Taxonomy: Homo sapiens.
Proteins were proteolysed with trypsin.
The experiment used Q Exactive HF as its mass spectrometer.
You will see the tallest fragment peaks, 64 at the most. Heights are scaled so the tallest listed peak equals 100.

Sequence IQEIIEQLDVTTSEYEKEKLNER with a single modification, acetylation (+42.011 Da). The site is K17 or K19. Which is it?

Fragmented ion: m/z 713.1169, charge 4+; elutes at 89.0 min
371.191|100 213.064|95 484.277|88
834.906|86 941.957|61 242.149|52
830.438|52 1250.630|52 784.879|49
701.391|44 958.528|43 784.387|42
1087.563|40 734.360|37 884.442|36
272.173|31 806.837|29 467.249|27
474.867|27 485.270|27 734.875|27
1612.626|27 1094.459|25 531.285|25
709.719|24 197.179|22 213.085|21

The modification is located at K19, i.e. IQEIIEQLDVTTSEYEKEK[Acetyl]LNER. Judged by y5 at 701.391 and y6 at 830.438, the fit is to K19 and not to K17.

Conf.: 95%
Explained peaks: y4 = 531.285, y5 = 701.391, y6 = 830.438, y7 = 958.528, y8 = 1087.563, y9 = 1250.630, y12^2+ = 784.387, y13^2+ = 834.906, y14^2+ = 884.442, y15^2+ = 941.957, b2 = 242.149, b3 = 371.191, b4 = 484.277, b4-NH3 = 467.249